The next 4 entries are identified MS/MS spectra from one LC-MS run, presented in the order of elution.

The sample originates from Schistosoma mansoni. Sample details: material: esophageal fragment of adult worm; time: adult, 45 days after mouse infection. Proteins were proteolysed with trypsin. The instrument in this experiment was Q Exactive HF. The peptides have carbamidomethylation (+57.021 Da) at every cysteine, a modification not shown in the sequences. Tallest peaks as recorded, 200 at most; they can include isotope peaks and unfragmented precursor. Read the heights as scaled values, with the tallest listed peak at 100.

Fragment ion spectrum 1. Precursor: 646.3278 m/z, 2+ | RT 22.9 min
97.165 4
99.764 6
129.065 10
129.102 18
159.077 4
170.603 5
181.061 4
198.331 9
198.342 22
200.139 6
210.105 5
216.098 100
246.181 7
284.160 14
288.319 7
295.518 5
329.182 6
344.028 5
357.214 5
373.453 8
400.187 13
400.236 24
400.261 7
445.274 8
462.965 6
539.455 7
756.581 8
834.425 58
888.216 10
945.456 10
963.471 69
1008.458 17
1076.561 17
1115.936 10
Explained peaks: 246.18 is y2, 445.27 is y4, 834.43 is y8, 963.47 is y9, 1076.56 is y10, 216.10 is b2, 329.18 is b3, 129.10 is y1-H2O, 357.21 is y3-NH3, 945.46 is y9-H2O, 159.08 is internal SA
Assignment: TNIESTNSAQVK
Confidence in the match: good
Runners-up: none
Mods: none
Formula: C52H90N16O22
Residues the ladder does not order: T1-N2, S5-S8, A9-Q10, V11-K12

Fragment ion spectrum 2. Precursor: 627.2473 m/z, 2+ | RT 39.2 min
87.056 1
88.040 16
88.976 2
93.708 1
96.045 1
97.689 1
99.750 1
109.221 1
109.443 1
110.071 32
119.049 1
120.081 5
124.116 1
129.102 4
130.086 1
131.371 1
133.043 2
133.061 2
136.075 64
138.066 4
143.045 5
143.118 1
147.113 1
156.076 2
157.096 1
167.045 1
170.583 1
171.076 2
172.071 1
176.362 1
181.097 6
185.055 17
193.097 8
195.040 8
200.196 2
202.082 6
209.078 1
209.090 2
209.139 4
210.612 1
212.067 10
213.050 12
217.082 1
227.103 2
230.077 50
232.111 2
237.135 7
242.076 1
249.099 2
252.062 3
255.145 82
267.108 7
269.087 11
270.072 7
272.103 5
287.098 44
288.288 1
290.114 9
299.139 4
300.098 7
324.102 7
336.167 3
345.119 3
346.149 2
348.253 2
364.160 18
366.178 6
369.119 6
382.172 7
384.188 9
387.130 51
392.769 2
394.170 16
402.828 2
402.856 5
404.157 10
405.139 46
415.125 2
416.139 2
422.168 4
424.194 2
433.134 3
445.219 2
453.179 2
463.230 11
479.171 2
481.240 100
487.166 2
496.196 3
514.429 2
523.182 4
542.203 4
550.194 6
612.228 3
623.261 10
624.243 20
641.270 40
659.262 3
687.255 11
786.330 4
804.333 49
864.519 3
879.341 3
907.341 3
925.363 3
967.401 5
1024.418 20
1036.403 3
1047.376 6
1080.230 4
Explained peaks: 255.15 is y2, 384.19 is y3, 481.24 is y4, 641.27 is y5, 804.33 is y6, 967.40 is y7, 1024.42 is y8, 230.08 is b2, 287.10 is b3, 237.14 is y2-H2O, 366.18 is y3-H2O, 463.23 is y4-H2O, 623.26 is y5-H2O, 786.33 is y6-H2O, 212.07 is b2-H2O, 213.05 is b2-NH3, 269.09 is b3-H2O, 270.07 is b3-NH3, 433.13 is b4-NH3, 88.04 is a1, 202.08 is a2, 172.07 is internal NG, 209.09 is internal PE-H2O, 227.10 is internal PE, 249.10 is internal EH-H2O, 267.11 is internal EH, 324.10 is internal YC, 346.15 is internal PEH-H2O, 364.16 is internal PEH, 369.12 is internal CPE-H2O, 387.13 is internal CPE, 487.17 is internal YYC, 550.19 is internal YCPE, 87.06 is N immonium, 110.07 is H immonium, 133.04 is C(cam) immonium, 136.08 is Y immonium
Assignment: DNGYYCPEHV
Confidence in the match: firm
Runners-up: none
Mods: only the fixed ones
Formula: C54H72N14O19S
From protein: Putative four and A half lim domains (A0A3Q0KCF3)
Residues the ladder does not order: D1-N2, H9-V10

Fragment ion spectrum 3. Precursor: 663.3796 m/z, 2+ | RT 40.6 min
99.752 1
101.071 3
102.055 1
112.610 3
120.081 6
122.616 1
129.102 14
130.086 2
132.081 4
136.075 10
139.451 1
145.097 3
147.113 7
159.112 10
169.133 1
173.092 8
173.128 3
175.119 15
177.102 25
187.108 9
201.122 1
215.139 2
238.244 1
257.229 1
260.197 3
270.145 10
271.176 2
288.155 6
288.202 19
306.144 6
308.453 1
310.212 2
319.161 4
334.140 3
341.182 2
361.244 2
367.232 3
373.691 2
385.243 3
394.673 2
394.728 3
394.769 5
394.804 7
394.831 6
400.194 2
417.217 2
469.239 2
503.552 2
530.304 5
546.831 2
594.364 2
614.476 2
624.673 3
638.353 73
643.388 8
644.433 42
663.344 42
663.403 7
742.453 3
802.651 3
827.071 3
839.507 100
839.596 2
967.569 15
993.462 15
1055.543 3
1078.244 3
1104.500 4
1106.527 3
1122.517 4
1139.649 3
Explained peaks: 175.12 is y1, 417.22 is y3, 530.30 is y4, 643.39 is y5, 742.45 is y6, 839.51 is y7, 967.57 is y8, 1139.65 is y10, 187.11 is b2, 288.16 is b3, 400.19 is y3-NH3, 270.15 is b3-H2O, 341.18 is b4-H2O, 469.24 is b5-H2O, 159.11 is a2, 310.21 is internal PVL, 101.07 is Q immonium
Assignment: SVTAQPVLLNQR
Confidence in the match: firm
Runners-up: none
Mods: none
Formula: C57H100N18O18
From protein: EGF-like domain-containing protein (A0A3Q0KPI8)
Residues the ladder does not order: S1-V2, N10-Q11

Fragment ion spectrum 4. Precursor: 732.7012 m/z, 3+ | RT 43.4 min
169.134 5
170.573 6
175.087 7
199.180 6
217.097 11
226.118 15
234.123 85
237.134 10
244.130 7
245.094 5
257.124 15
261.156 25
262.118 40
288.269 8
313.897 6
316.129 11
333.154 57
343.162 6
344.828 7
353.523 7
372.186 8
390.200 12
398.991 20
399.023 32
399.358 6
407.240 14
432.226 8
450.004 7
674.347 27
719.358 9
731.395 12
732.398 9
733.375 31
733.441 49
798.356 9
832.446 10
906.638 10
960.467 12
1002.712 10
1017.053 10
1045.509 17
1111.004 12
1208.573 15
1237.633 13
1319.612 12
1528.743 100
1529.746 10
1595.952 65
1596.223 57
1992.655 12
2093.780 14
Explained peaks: 261.16 is y2, 390.20 is y3, 960.47 is y8, 1528.74 is y13, 262.12 is b2, 333.15 is b3, 432.23 is b4, 244.13 is y2-NH3, 372.19 is y3-H2O, 245.09 is b2-NH3, 316.13 is b3-NH3, 234.12 is a2, 237.13 is internal VH, 343.16 is internal NDL, 407.24 is internal AVVH, 1529.75 is y13 isotope
Assignment: NFAVVHPVEDKNDLEVENK
Confidence in the match: good
Runners-up: none
Mods: none
Formula: C96H150N26O33
From protein: serine--tRNA ligase (G4VIZ9)
Residues the ladder does not order: N1-F2, V5-H6, P7-K11, N12-V16, N18-K19